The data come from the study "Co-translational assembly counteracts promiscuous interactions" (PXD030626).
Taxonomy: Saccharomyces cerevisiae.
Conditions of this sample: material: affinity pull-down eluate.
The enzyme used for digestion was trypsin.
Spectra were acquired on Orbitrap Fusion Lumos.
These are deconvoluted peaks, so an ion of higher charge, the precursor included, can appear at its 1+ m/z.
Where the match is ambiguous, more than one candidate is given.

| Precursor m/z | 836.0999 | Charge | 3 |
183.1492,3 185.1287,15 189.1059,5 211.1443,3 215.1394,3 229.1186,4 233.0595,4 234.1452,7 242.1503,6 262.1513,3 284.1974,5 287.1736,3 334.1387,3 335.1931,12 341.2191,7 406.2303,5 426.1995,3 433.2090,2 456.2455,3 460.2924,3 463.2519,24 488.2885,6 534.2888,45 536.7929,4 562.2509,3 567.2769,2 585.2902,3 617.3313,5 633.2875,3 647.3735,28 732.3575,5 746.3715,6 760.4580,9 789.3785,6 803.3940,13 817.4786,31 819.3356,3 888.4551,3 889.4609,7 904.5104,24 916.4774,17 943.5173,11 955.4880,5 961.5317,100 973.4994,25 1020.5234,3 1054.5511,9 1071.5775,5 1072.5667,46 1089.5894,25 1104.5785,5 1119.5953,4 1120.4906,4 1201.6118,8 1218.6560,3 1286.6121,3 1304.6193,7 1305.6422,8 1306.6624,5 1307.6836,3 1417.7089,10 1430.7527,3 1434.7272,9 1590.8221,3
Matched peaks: [(185.1287, "b2"), (229.1186, "int. VE"), (233.0595, "int. EC"), (234.1452, "y2"), (242.1503, "int. LQ"), (284.1974, "b3"), (334.1387, "int. GFE"), (335.1931, "y3"), (341.2191, "b4"), (406.2303, "y4"), (433.2090, "int. VGFE"), (460.2924, "a5"), (463.2519, "y5"), (488.2885, "b5"), (534.2888, "y6"), (617.3313, "b6"), (647.3735, "y7"), (746.3715, "b7"), (760.4580, "y8"), (803.3940, "b8"), (817.4786, "y9"), (904.5104, "y10"), (916.4774, "b9"), (943.5173, "y11-H2O"), (955.4880, "b10-H2O"), (961.5317, "y11"), (973.4994, "b10"), (1054.5511, "b11-H2O"), (1071.5775, "y12-H2O"), (1072.5667, "b11"), (1089.5894, "y12"), (1201.6118, "b12"), (1286.6121, "b13-H2O"), (1304.6193, "b13"), (1417.7089, "b14"), (1434.7272, "y15"), (1590.8221, "y17")]
Match: AIVGFEEGLGVECLQGSGLIAGATSK (99%)
PTMs: none
Elemental formula: C109H180N28O37S
Monoisotopic mass: 2505.2785 Da
Explained intensity: 84%
Cleavages seen: 23 of 25
From protein: Acetyl-CoA carboxylase, mitochondrial (HFA1, P32874)
Position in protein: 1737-1762
Taxon: Saccharomyces cerevisiae
Precursor neutral mass: 2505.278 Da